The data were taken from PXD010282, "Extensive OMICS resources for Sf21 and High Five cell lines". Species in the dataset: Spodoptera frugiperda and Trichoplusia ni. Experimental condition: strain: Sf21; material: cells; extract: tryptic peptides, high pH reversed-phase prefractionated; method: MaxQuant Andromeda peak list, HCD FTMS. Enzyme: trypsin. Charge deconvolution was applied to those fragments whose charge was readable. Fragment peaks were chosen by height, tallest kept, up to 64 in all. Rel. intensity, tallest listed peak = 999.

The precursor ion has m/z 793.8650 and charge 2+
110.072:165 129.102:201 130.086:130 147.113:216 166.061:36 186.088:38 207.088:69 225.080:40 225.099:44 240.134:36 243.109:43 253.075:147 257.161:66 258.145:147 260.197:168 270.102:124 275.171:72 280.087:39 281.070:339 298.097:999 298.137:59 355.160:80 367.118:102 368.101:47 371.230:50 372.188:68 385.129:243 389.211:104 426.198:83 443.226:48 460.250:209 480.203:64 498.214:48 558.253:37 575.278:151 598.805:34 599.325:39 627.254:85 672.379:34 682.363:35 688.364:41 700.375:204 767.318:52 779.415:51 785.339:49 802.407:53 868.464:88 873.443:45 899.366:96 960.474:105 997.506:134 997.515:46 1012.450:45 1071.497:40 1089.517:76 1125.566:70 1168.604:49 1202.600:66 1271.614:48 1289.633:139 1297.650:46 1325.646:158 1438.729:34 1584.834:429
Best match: C(cam)HSLESANIDANQK
Chance of being right: 99%
Chemical formula: C63H103N21O25S
Calculated monoisotopic mass: 1585.7155 Da
Matched intensity: 63%
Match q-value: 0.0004
Order not fixed by the main ion series: C1-H2
Fragment ions: 110.07: imm. H | 129.10: y1-H2O | 130.09: y1-NH3 | 147.11: y1 | 186.09: int. AN | 207.09: int. HS-H2O | 225.10: int. HS | 243.11: int. NQ | 257.16: y2-H2O | 258.15: y2-NH3 | 270.10: a2 | 275.17: y2 | 280.09: b2-H2O | 298.10: b2 | 367.12: b3-H2O | 372.19: y3-NH3 | 385.13: b3 | 389.21: y3 | 443.23: y4-NH3 | 460.25: y4 | 480.20: b4-H2O | 498.21: b4 | 558.25: y5-NH3 | 575.28: y5 | 627.25: b5 | 688.36: y6 | 767.32: b7-H2O | 802.41: y7 | 873.44: y8 | 899.37: b8 | 960.47: y9 | 1012.45: b9 | 1071.50: y10-H2O | 1089.52: y10 | 1202.60: y11 | 1271.61: y12-H2O | 1289.63: y12